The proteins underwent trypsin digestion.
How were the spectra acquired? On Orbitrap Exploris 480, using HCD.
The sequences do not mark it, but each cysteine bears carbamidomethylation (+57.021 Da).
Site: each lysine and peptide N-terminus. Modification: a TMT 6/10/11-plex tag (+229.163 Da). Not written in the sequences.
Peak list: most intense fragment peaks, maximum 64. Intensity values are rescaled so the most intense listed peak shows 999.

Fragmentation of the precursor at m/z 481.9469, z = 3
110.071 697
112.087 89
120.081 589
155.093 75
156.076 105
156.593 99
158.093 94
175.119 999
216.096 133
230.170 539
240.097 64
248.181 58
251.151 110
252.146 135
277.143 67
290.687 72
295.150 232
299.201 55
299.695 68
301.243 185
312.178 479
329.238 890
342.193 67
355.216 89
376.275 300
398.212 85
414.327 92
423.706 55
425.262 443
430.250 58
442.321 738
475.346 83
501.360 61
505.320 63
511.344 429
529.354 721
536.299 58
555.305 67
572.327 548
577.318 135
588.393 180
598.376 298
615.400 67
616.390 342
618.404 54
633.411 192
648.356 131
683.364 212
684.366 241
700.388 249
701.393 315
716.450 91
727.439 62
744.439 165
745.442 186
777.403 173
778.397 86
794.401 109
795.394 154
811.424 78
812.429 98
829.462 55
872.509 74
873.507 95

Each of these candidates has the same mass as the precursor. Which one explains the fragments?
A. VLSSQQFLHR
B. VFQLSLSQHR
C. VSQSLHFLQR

A fits best. The number of matched b and y ions is 12 for A, 4 for B and 4 for C.

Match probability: 99%
Annotated peaks: 175.119: y1 | 312.178: y2 | 156.593: y2^2 | 425.262: y3 | 572.327: y4 | 700.388: y5 | 329.238: b1 | 442.321: b2 | 529.354: b3 | 616.390: b4 | 744.439: b5 | 872.509: b6 | 158.093: y1-NH3 | 295.150: y2-NH3 | 555.305: y4-NH3 | 683.364: y5-NH3 | 811.424: y6-NH3 | 511.344: b3-H2O | 598.376: b4-H2O | 301.243: a1 | 414.327: a2 | 501.360: a3 | 588.393: a4 | 716.450: a5 | 216.096: internal SQ | 251.151: internal LH | 110.071: Imm-H | 112.087: Imm-R-NH3 | 120.081: Imm-F | 230.170: whole tag